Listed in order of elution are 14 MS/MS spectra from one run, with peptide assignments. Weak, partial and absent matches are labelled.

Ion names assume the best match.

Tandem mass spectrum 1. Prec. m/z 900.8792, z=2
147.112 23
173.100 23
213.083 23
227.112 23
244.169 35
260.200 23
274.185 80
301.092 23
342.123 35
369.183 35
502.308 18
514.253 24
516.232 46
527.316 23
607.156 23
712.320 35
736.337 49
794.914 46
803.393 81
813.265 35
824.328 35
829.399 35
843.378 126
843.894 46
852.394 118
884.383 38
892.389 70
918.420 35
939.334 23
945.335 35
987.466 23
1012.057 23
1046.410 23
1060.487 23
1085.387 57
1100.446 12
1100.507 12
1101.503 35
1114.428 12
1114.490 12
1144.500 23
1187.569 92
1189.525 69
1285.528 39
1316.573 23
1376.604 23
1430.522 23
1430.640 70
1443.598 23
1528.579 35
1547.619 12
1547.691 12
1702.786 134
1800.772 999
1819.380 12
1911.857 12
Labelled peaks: [(147.112, "y1"), (260.200, "y2"), (502.308, "y4"), (803.393, "y7"), (918.420, "y8"), (1285.528, "y11"), (516.232, "b5"), (1100.507, "y10-H2O"), (1101.503, "y10-NH3"), (1187.569, "y11-H3PO4"), (1316.573, "y12-H3PO4"), (369.183, "b4-H2O"), (1443.598, "b14-H3PO4"), (1800.772, "precursor")]
Peptide matches:
1) GVTEES[+79.9663]LSDGEDNQLK (confidence 0.60)
2) GVTEESLS[+79.9663]DGEDNQLK (confidence 0.30)
These differ only in where the modification sits.

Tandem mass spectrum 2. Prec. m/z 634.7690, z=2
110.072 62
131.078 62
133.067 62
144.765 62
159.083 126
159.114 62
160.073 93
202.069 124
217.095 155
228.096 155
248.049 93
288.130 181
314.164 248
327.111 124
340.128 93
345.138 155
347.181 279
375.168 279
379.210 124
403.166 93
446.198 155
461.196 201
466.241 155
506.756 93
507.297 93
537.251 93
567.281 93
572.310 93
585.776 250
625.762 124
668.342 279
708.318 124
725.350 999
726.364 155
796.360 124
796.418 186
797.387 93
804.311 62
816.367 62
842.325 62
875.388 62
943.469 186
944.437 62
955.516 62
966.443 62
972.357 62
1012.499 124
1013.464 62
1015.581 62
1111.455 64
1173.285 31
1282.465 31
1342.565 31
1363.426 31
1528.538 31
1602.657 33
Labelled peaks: [(379.210, "y3"), (466.241, "y4"), (567.281, "y5"), (668.342, "y6"), (725.350, "y7"), (943.469, "y9"), (708.318, "y7-NH3"), (1012.499, "y10-H3PO4"), (506.756, "y10-H3PO4++"), (228.096, "b3-H3PO4"), (375.168, "b4-H3PO4"), (446.198, "b5-H3PO4"), (585.776, "precursor-H3PO4++"), (625.762, "precursor-H2O++")]
Peptide matches:
1) SAS[+79.9663]FAGTTSFGR (confidence 0.90)
2) S[+79.9663]ASFAGTTSFGR (confidence 0.05)
These differ only in where the modification sits.
Elemental formula: C51H78N15O21P; Mass error: +0.0 ppm; Intensity explained: 44%

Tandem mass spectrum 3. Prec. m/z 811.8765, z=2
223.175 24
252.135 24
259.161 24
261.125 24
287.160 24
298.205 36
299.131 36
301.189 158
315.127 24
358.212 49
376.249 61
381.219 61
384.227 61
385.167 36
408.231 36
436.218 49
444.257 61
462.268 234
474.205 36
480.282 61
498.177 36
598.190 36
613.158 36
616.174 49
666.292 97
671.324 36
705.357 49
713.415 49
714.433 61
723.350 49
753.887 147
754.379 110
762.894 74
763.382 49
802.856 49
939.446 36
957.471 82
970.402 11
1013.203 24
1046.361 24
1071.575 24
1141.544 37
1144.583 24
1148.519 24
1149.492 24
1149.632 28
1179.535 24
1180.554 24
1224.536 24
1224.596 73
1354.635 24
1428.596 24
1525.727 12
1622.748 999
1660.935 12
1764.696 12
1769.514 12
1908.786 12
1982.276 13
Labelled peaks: [(301.189, "y3"), (666.292, "y6"), (671.324, "y12++"), (1525.727, "y14"), (381.219, "b4"), (480.282, "b5"), (957.471, "b9"), (1141.544, "b11"), (384.227, "y4-H3PO4"), (1144.583, "y11-H3PO4"), (1224.536, "y11-H2O"), (462.268, "b5-H2O"), (705.357, "b7-H2O"), (939.446, "b9-H2O"), (1224.596, "b12-H3PO4"), (762.894, "precursor-H3PO4++"), (802.856, "precursor-H2O++"), (1622.748, "precursor")]
Peptide matches:
1) PPSVVQDSFPST[+79.9663]PGK (confidence 0.85)
Elemental formula: C69H108N17O26P; Mass error: -0.3 ppm; Intensity explained: 59%; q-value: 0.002

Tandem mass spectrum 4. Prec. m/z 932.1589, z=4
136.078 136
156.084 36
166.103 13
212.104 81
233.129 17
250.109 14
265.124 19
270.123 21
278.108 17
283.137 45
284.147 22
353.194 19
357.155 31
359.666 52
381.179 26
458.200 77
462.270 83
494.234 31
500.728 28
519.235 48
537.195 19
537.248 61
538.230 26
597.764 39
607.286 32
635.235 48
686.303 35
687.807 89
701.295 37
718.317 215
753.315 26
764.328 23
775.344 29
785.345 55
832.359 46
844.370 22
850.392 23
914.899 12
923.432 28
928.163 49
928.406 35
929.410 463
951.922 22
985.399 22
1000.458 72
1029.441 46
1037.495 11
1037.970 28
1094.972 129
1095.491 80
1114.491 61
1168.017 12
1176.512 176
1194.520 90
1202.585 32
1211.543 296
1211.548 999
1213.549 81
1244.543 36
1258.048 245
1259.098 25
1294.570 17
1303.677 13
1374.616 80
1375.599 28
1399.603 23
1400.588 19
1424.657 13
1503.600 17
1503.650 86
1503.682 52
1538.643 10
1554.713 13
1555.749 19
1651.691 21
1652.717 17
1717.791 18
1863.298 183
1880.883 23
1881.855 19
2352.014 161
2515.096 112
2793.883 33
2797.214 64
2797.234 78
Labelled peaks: [(270.123, "y2"), (357.155, "y3"), (458.200, "y4"), (718.317, "y6"), (359.666, "y6++"), (832.359, "y7"), (929.410, "y8"), (1000.458, "y9"), (500.728, "y9++"), (1114.491, "y10"), (1211.543, "y11"), (1374.616, "y12"), (687.807, "y12++"), (1651.691, "y14"), (1503.650, "b14"), (844.370, "b16++"), (951.922, "b19++"), (1037.970, "b21++"), (1094.972, "b22++"), (2352.014, "b23"), (1176.512, "b23++"), (2515.096, "b24"), (1258.048, "b24++"), (2797.214, "b27"), (701.295, "y6-NH3"), (1194.520, "y11-NH3"), (597.764, "y11-NH3++"), (537.248, "b6-H2O"), (686.303, "b13-H2O++"), (914.899, "b18-NH3++"), (1029.441, "b21-NH3++"), (212.104, "NP internal"), (538.230, "NYYP internal"), (136.078, "Y immonium")]
Peptide matches:
1) TAAHSSPPRGPSY[+79.9663]NPSTGGTANYYPNAPNPYTSNH (confidence 0.85)
Elemental formula: C158H226N47O57P; Mass error: +2.6 ppm; Intensity explained: 54%

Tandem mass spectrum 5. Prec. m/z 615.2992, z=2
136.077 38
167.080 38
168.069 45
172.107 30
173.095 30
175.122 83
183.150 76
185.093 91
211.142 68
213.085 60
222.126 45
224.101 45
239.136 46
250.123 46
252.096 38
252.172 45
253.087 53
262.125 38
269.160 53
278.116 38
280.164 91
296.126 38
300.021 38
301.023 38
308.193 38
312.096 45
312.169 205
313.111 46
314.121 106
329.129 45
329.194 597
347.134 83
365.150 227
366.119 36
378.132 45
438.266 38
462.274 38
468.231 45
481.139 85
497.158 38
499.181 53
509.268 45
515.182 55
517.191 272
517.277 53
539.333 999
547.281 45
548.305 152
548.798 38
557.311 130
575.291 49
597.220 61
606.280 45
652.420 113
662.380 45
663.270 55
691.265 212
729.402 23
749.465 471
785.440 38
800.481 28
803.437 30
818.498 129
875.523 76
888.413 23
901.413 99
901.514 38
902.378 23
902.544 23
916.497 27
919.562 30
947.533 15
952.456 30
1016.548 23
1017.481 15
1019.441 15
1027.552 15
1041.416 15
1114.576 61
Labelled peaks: [(175.122, "y1"), (329.194, "y3"), (539.333, "y5"), (652.420, "y6"), (749.465, "y7"), (509.268, "y9++"), (1114.576, "y10"), (213.085, "b2"), (481.139, "b4"), (691.265, "b6"), (901.413, "b8"), (312.169, "y3-NH3"), (818.498, "y8-H3PO4"), (296.126, "b3-H2O"), (803.437, "b8-H3PO4"), (185.093, "a2")]
Peptide matches:
1) DPTS[+79.9663]PIPIPGR (confidence 0.98)
Elemental formula: C51H85N14O19P; Mass error: -1.2 ppm; Intensity explained: 50%

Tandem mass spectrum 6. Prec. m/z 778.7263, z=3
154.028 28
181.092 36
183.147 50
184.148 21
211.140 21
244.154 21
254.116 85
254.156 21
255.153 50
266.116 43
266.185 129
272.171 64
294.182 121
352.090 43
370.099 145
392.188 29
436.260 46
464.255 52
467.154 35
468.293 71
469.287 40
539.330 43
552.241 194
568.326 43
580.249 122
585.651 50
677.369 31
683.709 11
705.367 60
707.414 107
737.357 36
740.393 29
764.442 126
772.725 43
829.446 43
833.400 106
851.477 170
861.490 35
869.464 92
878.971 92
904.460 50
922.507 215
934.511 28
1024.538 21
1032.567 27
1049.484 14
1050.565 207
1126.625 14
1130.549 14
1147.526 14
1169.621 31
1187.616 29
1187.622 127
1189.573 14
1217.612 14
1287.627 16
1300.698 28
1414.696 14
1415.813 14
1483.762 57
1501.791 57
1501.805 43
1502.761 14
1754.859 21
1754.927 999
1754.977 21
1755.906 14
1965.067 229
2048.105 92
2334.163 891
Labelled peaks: [(272.171, "y2"), (468.293, "y4"), (539.330, "y5"), (707.414, "y7"), (764.442, "y8"), (851.477, "y9"), (922.507, "y10"), (1050.565, "y11"), (1187.622, "y12"), (1300.698, "y13"), (1501.791, "y15"), (829.446, "y17++"), (1754.927, "y18"), (934.511, "y19++"), (1965.067, "y20"), (370.099, "b3"), (467.154, "b4"), (1147.526, "b11"), (1032.567, "y11-H2O"), (1169.621, "y12-H2O"), (1483.762, "y15-H2O"), (869.464, "y18-NH3++"), (2048.105, "y21-H2O"), (1024.538, "y21-H2O++"), (352.090, "b3-H2O"), (772.725, "precursor-H2O+++"), (2334.163, "precursor"), (294.182, "PVP internal")]
Peptide matches:
1) S[+79.9663]TTPIPGVSNLHQASGPAAPVPR (confidence 0.45)
2) STT[+79.9663]PIPGVSNLHQASGPAAPVPR (confidence 0.40)
3) ST[+79.9663]TPIPGVSNLHQASGPAAPVPR (confidence 0.10)
These differ only in where the modification sits.

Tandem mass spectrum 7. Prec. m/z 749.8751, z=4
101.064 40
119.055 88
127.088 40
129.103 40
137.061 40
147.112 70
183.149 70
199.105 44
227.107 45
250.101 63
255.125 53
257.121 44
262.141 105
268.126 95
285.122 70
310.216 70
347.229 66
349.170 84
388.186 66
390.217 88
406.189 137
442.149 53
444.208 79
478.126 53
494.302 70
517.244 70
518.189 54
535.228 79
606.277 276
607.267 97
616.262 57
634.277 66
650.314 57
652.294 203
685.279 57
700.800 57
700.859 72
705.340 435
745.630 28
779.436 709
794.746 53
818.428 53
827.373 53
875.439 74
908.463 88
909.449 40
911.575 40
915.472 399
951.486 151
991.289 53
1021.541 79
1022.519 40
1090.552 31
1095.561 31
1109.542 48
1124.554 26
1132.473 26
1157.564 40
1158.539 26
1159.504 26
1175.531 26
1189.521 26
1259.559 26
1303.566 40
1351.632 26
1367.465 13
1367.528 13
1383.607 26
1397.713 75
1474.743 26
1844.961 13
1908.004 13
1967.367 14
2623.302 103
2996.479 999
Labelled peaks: [(406.189, "y3"), (779.436, "b6"), (390.217, "b6++"), (1109.542, "b16++"), (1157.564, "y17-NH3++"), (745.630, "precursor-NH3++++"), (2996.479, "precursor")]
Peptide matches:
1) [-17.0265]-QQRRNLY[+79.9663]FFFVFVFYVFILC[+57.0215]AR (confidence 0.40)
2) [-17.0265]-QQRRNLYFFFVFVFY[+79.9663]VFILC[+57.0215]AR (confidence 0.20)
These differ only in where the modification sits.

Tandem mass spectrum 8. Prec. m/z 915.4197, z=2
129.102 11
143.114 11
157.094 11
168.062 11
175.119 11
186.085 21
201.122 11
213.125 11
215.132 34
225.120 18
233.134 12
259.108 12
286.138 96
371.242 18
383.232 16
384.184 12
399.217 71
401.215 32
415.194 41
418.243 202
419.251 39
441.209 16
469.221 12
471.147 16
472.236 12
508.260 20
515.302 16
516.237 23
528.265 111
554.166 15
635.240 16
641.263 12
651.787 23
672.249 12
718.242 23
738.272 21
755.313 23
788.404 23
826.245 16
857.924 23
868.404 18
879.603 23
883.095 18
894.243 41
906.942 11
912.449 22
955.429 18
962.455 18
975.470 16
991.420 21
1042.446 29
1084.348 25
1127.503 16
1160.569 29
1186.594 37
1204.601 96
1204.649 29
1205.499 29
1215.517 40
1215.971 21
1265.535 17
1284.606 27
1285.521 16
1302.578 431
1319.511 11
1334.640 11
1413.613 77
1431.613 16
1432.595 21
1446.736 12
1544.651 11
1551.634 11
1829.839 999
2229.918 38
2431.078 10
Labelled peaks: [(175.119, "y1"), (641.263, "y5"), (755.313, "y6"), (868.404, "y7"), (955.429, "y8"), (1042.446, "y9"), (1205.499, "y10"), (1302.578, "y11"), (651.787, "y11++"), (1431.613, "y12"), (286.138, "b3"), (399.217, "b4"), (528.265, "b5"), (962.455, "b9"), (738.272, "y6-NH3"), (1204.601, "y11-H3PO4"), (1285.521, "y11-NH3"), (1413.613, "y12-H2O"), (1446.736, "y13-H3PO4"), (129.102, "a2"), (1829.839, "precursor")]
Peptide matches:
1) GVEIEPYSSLNTS[+79.9663]PTR (confidence 0.75)
2) GVEIEPYSSLNTSPT[+79.9663]R (confidence 0.15)
3) GVEIEPYSSLNT[+79.9663]SPTR (confidence 0.10)
These differ only in where the modification sits.

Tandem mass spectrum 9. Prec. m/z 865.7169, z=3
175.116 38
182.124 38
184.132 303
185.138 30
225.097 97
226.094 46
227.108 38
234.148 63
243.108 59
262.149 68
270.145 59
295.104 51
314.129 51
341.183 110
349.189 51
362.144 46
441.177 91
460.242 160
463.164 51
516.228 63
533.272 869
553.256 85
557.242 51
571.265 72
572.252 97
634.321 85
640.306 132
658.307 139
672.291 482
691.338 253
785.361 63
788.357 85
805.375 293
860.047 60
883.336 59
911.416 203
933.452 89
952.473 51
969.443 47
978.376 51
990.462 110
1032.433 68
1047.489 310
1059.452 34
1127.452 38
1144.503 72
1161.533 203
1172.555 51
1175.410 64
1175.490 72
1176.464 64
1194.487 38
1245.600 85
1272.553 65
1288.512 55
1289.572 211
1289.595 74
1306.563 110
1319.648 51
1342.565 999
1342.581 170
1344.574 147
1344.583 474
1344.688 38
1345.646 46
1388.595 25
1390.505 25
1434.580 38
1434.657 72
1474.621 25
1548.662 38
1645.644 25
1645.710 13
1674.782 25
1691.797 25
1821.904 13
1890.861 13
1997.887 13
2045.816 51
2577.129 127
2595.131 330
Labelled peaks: [(175.116, "y1"), (262.149, "y2"), (349.189, "y3"), (533.272, "y5"), (634.321, "y6"), (691.338, "y7"), (805.375, "y8"), (933.452, "y9"), (990.462, "y10"), (1047.489, "y11"), (1161.533, "y12"), (1289.572, "y13"), (270.145, "b3"), (341.183, "b4"), (571.265, "b6"), (658.307, "b7"), (1306.563, "b13"), (1548.662, "b15"), (788.357, "y8-NH3"), (1144.503, "y12-NH3"), (572.252, "y12-H2O++"), (1272.553, "y13-NH3"), (785.361, "y16-NH3++"), (553.256, "b6-H2O"), (640.306, "b7-H2O"), (911.416, "b10-H3PO4"), (1645.644, "b17-NH3"), (2045.816, "b21-NH3"), (860.047, "precursor-NH3+++"), (2595.131, "precursor"), (243.108, "QN internal")]
Peptide matches:
1) TPAATESPSS[+79.9663]PSLQNGGQNGTPSSSR (confidence 0.70)
2) TPAATESPS[+79.9663]SPSLQNGGQNGTPSSSR (confidence 0.20)
These differ only in where the modification sits.

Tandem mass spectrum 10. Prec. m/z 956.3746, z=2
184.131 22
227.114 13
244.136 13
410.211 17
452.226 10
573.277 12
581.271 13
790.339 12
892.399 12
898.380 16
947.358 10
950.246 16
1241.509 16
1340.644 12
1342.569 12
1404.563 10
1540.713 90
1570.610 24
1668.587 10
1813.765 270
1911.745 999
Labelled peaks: [(452.226, "y4"), (581.271, "y5"), (1241.509, "y11"), (1404.563, "y12"), (1668.587, "y14"), (244.136, "b2"), (1570.610, "y14-H3PO4"), (227.114, "b2-NH3"), (410.211, "b4-H3PO4"), (573.277, "b5-H3PO4"), (947.358, "precursor-H2O++"), (1911.745, "precursor")]
Peptide matches:
1) SRPS[+79.9663]YGEEESEEGGYR (confidence 0.90)
Elemental formula: C75H111N22O35P; Mass error: +1.4 ppm; Intensity explained: 71%; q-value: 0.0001

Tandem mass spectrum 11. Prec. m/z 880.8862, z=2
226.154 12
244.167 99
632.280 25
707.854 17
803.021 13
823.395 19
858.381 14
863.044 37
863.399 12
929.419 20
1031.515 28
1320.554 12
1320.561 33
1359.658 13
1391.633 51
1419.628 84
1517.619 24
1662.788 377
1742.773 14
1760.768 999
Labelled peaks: [(244.167, "y2"), (1031.515, "y9"), (1359.658, "y12"), (1517.619, "b13"), (226.154, "y2-H2O"), (632.280, "b6-H3PO4"), (858.381, "b8-H3PO4"), (929.419, "b9-H3PO4"), (1320.561, "b12-H3PO4"), (1419.628, "b13-H3PO4"), (1760.768, "precursor")]
Peptide matches:
1) YAS[+79.9663]GRDPEAYNNVPK (confidence 0.90)
Elemental formula: C73H110N21O28P; Mass error: +0.7 ppm; Intensity explained: 71%

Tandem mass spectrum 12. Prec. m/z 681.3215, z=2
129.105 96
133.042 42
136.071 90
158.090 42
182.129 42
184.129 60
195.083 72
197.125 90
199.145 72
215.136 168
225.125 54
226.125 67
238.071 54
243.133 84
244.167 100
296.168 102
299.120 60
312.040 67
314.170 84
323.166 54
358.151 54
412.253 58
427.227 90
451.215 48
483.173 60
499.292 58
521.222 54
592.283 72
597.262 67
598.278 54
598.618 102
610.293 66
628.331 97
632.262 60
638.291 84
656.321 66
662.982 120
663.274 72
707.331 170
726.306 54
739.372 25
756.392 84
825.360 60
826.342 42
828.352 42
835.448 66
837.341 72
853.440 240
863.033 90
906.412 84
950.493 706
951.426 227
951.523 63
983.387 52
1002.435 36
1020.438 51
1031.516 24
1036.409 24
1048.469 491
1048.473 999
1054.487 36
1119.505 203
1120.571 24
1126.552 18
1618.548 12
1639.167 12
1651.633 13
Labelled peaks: [(244.167, "y2"), (597.262, "y5"), (726.306, "y6"), (951.426, "y8"), (1048.469, "y9"), (1119.505, "y10"), (243.133, "b2"), (314.170, "b3"), (412.253, "y4-H3PO4"), (499.292, "y5-H3PO4"), (628.331, "y6-H3PO4"), (756.392, "y7-H3PO4"), (837.341, "y7-NH3"), (853.440, "y8-H3PO4"), (427.227, "y8-H3PO4++"), (950.493, "y9-H3PO4"), (225.125, "b2-H2O"), (215.136, "a2")]
Peptide matches:
1) ELAPPQESVS[+79.9663]PK (confidence 0.95)
Elemental formula: C56H93N14O23P; Mass error: +0.6 ppm; Intensity explained: 43%

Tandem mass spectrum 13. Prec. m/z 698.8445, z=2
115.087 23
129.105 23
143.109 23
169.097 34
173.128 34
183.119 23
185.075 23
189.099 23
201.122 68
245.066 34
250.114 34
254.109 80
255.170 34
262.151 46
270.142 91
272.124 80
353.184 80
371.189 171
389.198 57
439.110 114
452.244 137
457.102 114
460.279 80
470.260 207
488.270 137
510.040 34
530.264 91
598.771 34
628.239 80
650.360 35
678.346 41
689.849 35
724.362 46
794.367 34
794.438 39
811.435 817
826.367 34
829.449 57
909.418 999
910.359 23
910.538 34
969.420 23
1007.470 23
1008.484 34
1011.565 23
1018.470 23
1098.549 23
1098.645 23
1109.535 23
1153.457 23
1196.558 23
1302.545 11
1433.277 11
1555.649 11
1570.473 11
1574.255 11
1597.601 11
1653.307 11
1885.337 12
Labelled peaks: [(262.151, "y2"), (628.239, "y5"), (909.418, "y8"), (1008.484, "y9"), (1109.535, "y10"), (1196.558, "y11"), (201.122, "b2"), (389.198, "b4"), (488.270, "b5"), (530.264, "y5-H3PO4"), (794.367, "y7-H2O"), (811.435, "y8-H3PO4"), (1011.565, "y10-H3PO4"), (270.142, "b3-H2O"), (371.189, "b4-H2O"), (470.260, "b5-H2O"), (173.128, "a2"), (689.849, "precursor-H2O++"), (169.097, "PA internal")]
Peptide matches:
1) VTSTVPALAQS[+79.9663]SR (confidence 0.95)
2) VTSTVPALAQSS[+79.9663]R (confidence 0.05)
These differ only in where the modification sits.
Elemental formula: C55H98N17O23P; Mass error: -1.0 ppm; Intensity explained: 66%; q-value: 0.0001

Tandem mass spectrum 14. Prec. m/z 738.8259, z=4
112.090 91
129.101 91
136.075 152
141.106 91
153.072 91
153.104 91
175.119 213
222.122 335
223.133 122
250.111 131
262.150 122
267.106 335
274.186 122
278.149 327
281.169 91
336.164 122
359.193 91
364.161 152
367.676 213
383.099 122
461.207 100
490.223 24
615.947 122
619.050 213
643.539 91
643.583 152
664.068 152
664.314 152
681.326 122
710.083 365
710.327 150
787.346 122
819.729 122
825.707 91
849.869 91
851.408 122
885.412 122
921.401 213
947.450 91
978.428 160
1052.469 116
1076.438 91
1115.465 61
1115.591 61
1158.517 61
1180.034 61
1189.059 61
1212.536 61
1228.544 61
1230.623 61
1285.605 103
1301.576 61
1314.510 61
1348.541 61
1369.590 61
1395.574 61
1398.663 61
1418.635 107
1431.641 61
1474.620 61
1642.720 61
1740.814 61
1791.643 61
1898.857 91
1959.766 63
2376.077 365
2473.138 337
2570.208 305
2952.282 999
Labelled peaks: [(175.119, "y1"), (367.676, "y6++"), (978.428, "y8"), (2376.077, "y21"), (2473.138, "y22"), (2570.208, "y23"), (1285.605, "y23++"), (383.099, "b4"), (1052.469, "b20++"), (1076.438, "y9-NH3"), (885.412, "y16-NH3++"), (1898.857, "y17-NH3"), (1180.034, "y21-NH3++"), (1228.544, "y22-NH3++"), (921.401, "b18-H2O++"), (2952.282, "precursor"), (461.207, "PAYE internal"), (136.075, "Y immonium")]
Peptide matches:
1) GGST[+79.9663]PPPAYEEAVQRPAADEDSNDSRR (confidence 0.60)
2) GGS[+79.9663]TPPPAYEEAVQRPAADEDSNDSRR (confidence 0.30)
These differ only in where the modification sits.

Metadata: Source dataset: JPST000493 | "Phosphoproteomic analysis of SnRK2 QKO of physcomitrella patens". Recorded for this sample: organism: Physcomitrella patens. Proteins were proteolysed with trypsin. Mass spectrometer used: TripleTOF 5600.